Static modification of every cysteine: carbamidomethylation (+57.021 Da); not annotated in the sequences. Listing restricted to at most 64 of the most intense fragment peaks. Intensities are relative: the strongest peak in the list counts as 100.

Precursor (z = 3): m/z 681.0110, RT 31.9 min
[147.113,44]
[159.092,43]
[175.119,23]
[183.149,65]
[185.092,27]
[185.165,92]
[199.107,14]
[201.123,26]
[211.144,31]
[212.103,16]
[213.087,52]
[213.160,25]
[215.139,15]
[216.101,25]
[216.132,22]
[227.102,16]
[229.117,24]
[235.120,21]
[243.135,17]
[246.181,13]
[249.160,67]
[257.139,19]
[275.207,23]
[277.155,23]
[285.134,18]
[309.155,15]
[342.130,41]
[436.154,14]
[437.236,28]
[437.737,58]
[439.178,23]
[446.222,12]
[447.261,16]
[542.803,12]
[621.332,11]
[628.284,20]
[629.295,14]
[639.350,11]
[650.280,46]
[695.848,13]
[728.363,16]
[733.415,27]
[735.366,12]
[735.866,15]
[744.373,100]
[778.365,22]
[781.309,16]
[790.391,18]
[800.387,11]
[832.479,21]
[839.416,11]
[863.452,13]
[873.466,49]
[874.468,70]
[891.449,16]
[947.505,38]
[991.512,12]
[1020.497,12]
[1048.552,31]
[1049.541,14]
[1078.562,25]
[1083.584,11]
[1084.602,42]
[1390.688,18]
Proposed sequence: IVPDEPPNMTDVEESIKK
Match probability: 99%
Monoisotopic mass: 2040.0085 Da
Error: +1.3 ppm
Explained intensity: 33%
Bond coverage: 9 of 17
Measured neutral mass: 2040.011 Da
Order not fixed by the main ion series: I1-V2, P3-E5, P7-M9, E13-I16
Assigned peaks: 147.113 y1, 185.165 a2, 213.160 b2, 275.207 y2, 309.155 internal-PPN, 342.130 internal-PDE, 650.280 internal-PDEPPN, 695.848 y12++, 733.415 y6, 735.366 y13-H2O++, 735.866 y13-NH3++, 744.373 y13++, 800.387 y14-NH3++, 832.479 y7, 947.505 y8, 1048.552 y9, 1390.688 y12

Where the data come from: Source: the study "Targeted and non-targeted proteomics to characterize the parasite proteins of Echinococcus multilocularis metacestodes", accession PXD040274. Sample organism: Echinococcus multilocularis. The sample: material: metacestode vesicle tissue; method: nanoLC C18, Q Exactive, data-dependent label-free. The protein sample was treated with trypsin for digestion. Fragmentation | HCD.